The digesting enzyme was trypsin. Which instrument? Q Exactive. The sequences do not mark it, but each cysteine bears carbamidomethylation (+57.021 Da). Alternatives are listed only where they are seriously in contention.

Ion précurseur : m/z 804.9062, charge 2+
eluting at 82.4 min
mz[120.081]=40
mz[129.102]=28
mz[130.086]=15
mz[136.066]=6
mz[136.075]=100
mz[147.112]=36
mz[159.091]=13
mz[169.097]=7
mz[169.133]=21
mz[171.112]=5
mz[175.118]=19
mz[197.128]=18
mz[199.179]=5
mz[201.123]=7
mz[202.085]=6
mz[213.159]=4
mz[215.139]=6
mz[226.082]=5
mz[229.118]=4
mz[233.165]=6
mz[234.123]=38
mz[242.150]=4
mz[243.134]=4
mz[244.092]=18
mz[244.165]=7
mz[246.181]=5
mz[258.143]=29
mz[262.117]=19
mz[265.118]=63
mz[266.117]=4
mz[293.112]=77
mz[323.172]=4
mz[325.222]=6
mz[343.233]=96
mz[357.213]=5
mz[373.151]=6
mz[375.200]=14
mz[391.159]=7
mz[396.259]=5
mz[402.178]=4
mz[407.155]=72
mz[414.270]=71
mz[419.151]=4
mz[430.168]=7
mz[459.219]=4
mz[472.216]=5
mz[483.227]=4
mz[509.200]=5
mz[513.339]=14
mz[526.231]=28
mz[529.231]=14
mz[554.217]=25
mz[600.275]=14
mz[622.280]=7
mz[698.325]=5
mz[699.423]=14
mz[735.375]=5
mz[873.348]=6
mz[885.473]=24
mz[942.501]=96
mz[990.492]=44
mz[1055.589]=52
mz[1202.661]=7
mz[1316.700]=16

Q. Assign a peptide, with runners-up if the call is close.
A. YENFIGGEWVAPVK - near certain

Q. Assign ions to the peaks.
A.
120.08	immonium F
129.10	y1-H2O
130.09	y1-NH3
136.08	immonium Y
147.11	y1
159.09	immonium W
169.10	internal-AP
169.13	internal-PV-CO
171.11	internal-IG
197.13	internal-PV
226.08	internal-EN-H2O
234.12	internal-NF-CO
244.09	internal-EN
246.18	y2
262.12	internal-NF
265.12	a2
293.11	b2
325.22	y3-H2O
343.23	y3
373.15	internal-GEW
375.20	internal-NFI
391.16	internal-ENF
396.26	y4-H2O
407.16	b3
414.27	y4
430.17	internal-GGEW
472.22	internal-GEWV
513.34	y5
699.42	y6
885.47	y8
942.50	y9
1055.59	y10
1202.66	y11
1316.70	y12

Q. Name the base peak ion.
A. For m/z 136.075, the assignment is immonium Y: the immonium ion of tyrosine.

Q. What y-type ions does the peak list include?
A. y1, y2, y3, y4, y5, y6, y8, y9, y10, y11 and y12.

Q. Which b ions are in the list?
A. b2 and b3.

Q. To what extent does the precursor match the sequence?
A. The error is -0.3 ppm relative to the theoretical m/z of 804.9065.